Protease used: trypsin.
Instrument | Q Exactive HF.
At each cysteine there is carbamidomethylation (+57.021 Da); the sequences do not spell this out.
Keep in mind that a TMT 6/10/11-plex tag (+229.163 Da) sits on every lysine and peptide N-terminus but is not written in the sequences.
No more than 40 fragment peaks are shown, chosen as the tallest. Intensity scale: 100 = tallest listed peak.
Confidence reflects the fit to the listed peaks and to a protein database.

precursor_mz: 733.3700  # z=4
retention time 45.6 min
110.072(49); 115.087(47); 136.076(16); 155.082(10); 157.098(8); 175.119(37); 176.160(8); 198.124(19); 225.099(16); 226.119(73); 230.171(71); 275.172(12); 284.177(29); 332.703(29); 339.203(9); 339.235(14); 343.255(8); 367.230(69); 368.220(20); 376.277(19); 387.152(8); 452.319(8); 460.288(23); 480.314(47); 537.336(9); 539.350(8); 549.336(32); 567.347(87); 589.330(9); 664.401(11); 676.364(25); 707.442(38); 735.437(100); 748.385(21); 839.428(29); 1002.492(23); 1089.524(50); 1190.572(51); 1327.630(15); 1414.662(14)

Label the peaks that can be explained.
- y1 +R, 175.119
- y4 +SVV, 460.288
- y5 +E, 589.330
- y6 +S, 676.364
- y7 +Y, 839.428
- y8 +Y, 1002.492
- y9 +S, 1089.524
- y10 +T, 1190.572
- y11 +H, 1327.630
- y12 +S, 1414.662
- b1 +H, 367.230
- b2 +L, 480.314
- b3 +S, 567.347
- b3 2+, 284.177
- b4 +P, 664.401
- b4 2+, 332.703
- b5 +A, 735.437
- b5 2+, 368.220
- b3-H2O, 549.336
- b3-H2O 2+, 275.172
- a1, 339.235
- a2, 452.319
- a3, 539.350
- a5, 707.442
- int(GP), 155.082
- int(PQ-CO), 198.124
- int(SH), 225.099
- int(PQ), 226.119
- int(PQL), 339.203
- int(PSSD), 387.152
- imm(H), 110.072
- imm(Y), 136.076
- tag ion, 230.171

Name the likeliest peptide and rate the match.
HLSPAPQLGPSSDSHTSYYSESVVR
Certainty: 99%

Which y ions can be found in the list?
y1, y4, y5, y6, y7, y8, y9, y10, y11 and y12.